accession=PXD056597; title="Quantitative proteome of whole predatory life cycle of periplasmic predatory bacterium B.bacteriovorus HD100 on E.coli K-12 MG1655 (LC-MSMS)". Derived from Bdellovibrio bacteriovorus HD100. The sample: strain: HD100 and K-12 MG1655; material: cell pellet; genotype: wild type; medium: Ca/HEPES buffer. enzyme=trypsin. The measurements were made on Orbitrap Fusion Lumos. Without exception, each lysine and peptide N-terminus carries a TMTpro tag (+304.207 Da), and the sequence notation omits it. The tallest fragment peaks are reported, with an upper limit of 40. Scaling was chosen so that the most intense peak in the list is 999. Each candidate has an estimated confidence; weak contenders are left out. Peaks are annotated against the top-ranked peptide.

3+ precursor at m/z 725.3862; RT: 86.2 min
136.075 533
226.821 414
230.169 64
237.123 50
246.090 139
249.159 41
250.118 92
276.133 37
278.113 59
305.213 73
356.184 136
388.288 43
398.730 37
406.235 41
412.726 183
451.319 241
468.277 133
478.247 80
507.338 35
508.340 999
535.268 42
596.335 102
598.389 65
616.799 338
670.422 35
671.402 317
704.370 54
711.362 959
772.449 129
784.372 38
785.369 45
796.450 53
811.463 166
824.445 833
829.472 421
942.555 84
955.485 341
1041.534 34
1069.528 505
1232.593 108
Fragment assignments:
451.319,y1 +K
508.340,y2 +G
671.402,y3 +Y
772.449,y4 +T
829.472,y5 +G
942.555,y6 +L
468.277,b1 +Y
596.335,b2 +Q
711.362,b3 +D
824.445,b4 +L
955.485,b5 +M
1069.528,b6 +N
1232.593,b7 +Y
811.463,y5-18
406.235,y5-18(2+)
796.450,a4
1041.534,a6
246.090,internal-MN
250.118,internal-NY-28
278.113,internal-NY
136.075,imm Y
305.213,whole tag
Candidate: YQDLMNYLGTYGK
How sure: 0.99
Modified residues: only the fixed ones; Theoretical neutral mass: 2173.1375 Da; Mass error: -0.3 ppm; Intensity explained: 79%; Bonds covered: 12 of 12; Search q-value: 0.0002; From protein: Uncharacterized protein (Bd0214, Q6MR82); Residues whose order the peaks leave open: none